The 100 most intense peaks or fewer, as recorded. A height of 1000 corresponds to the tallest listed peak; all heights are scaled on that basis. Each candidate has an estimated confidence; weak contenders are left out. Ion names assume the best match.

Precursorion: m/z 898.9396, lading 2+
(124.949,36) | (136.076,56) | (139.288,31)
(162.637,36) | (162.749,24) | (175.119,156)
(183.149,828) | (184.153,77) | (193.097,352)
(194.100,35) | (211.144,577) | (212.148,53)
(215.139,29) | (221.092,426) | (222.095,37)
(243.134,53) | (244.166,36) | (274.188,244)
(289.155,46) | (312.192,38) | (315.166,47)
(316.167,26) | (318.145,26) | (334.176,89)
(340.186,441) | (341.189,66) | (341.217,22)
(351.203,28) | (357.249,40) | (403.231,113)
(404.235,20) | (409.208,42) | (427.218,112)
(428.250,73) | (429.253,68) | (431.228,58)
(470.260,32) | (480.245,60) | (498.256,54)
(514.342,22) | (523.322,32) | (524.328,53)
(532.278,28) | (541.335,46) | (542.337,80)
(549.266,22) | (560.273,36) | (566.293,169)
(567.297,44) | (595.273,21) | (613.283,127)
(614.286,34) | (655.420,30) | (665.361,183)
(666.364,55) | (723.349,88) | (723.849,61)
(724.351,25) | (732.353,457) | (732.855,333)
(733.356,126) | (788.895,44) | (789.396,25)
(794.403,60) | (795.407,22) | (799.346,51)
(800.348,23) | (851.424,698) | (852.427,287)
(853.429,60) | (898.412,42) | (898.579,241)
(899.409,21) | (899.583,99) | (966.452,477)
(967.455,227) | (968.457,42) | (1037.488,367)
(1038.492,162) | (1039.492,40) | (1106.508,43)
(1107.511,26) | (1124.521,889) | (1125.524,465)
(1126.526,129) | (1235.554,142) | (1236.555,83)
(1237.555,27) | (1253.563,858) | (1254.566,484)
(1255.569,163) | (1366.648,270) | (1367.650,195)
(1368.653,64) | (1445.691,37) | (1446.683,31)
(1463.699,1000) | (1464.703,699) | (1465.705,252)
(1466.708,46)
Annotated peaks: y1 (175.12), y2 (274.19), y3 (403.23), y4 (566.29), y5 (665.36), y6 (794.40), y7 (851.42), y8 (966.45), y9 (1037.49), y10 (1124.52), y11 (1253.56), y12 (1366.65), y13 (1463.70), y13^2+ (732.35), y14^2+ (788.90), b2 (221.09), b3 (334.18), b4 (431.23), y4-NH3 (549.27), y10-H2O (1106.51), y11-H2O (1235.55), y13-H2O (1445.69), y13-H2O^2+ (723.35), a2 (193.10), int(IP-CO) (183.15), int(IP) (211.14), int(LE-CO) (215.14), int(LE) (243.13), int(PLE) (340.19), int(PLES) (427.22), int(PLESA) (498.26), int(PLESAD) (613.28), imm(Y) (136.08), int(IP-CO) iso1 (184.15), a2 iso1 (194.10), int(IP) iso1 (212.15), b2 iso1 (222.10), int(PLE) iso1 (341.19), y3 iso1 (404.24), y4 iso1 (567.30), int(PLESAD) iso1 (614.29), y5 iso1 (666.36), y13-H2O^2+ iso1 (723.85), y13-H2O^2+ iso2 (724.35), y13^2+ iso1 (732.86), y13^2+ iso2 (733.36), y14^2+ iso1 (789.40), y6 iso1 (795.41), y7 iso1 (852.43), y7 iso2 (853.43), y8 iso1 (967.46), y8 iso2 (968.46), y9 iso1 (1038.49), y9 iso2 (1039.49), y10-H2O iso1 (1107.51), y10 iso1 (1125.52), y10 iso2 (1126.53), y11-H2O iso1 (1236.56), y11-H2O iso2 (1237.56), y11 iso1 (1254.57), y11 iso2 (1255.57), y12 iso1 (1367.65), y12 iso2 (1368.65), y13-H2O iso1 (1446.68), y13 iso1 (1464.70), y13 iso2 (1465.71), y13 iso3 (1466.71)
Rank 1: GYIPLESADGEVYEVR
Conf.: 99%
Other possibilities: n/a
Mods: none; Molecular formula: C80H121N19O28; Calculated mass: 1795.8628 Da; Mass error: +1.0 ppm; Explained intensity: 90%; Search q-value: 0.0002; Observed mass: 1795.865 Da; Residues the ladder does not order: G1-Y2

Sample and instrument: Proteolysis was carried out with trypsin. Mass spectrometer Orbitrap Exploris 480, fragmentation HCD.